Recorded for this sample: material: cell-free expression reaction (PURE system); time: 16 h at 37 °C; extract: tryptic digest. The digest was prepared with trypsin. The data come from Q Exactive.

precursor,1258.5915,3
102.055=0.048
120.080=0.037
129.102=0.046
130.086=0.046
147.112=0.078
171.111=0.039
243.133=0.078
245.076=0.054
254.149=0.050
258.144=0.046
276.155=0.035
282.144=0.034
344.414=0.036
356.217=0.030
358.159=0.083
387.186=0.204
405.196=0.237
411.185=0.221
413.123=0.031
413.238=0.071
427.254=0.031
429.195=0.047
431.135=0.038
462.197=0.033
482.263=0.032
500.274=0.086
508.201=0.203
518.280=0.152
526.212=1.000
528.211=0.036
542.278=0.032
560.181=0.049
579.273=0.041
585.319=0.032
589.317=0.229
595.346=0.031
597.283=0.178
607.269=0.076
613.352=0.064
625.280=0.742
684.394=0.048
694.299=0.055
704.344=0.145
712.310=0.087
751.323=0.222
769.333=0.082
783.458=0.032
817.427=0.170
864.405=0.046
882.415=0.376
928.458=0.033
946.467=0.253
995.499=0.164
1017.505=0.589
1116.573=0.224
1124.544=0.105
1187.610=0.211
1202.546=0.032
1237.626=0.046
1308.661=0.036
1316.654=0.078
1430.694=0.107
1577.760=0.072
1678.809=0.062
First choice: (pyro)-QGLEDVSGLLELAVEADDEETFNEAVAELDALEEK - very high
Modifications: cyclisation to pyroglutamate on the N-terminus | Formula: C162H253N37O66 | Precursor error: -1.4 ppm | Explained intensity: 93% | Cleavages seen: 26 of 34 | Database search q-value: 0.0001 | Source protein: Peptide chain release factor 2 (prfB, P66024) | Protein positions: 75-109 | Order not fixed by the main ion series: Q1-L3, V14-E20
Identified fragments:
Imm-E: 102.055
Imm-F: 120.080
y1-H2O+: 129.102
y1-NH3+: 130.086
y1+: 147.112
internal GL: 171.111
internal LE: 243.133
internal ED: 245.076
a3+: 254.149
y2-H2O+: 258.144
y2+: 276.155
b3+: 282.144
internal LLE: 356.217
internal LED: 358.159
y3-H2O+: 387.186
y3+: 405.196
b4+: 411.185
internal GLLE: 413.238
internal LELA: 427.254
internal AELD: 429.195
internal FNEA: 462.197
y4-H2O+: 500.274
b5-H2O+: 508.201
y4+: 518.280
b5+: 526.212
y5+: 589.317
a6+: 597.283
b6-H2O+: 607.269
b6+: 625.280
b7-H2O+: 694.299
y6+: 704.344
b7+: 712.310
b8-H2O+: 751.323
b8+: 769.333
y7+: 817.427
b9-H2O+: 864.405
b9+: 882.415
y8-H2O+: 928.458
y8+: 946.467
b10+: 995.499
y9+: 1017.505
y10+: 1116.573
b11+: 1124.544
y11+: 1187.610
b12+: 1237.626
b13+: 1308.661
y12+: 1316.654
y13+: 1430.694
y14+: 1577.760
y15+: 1678.809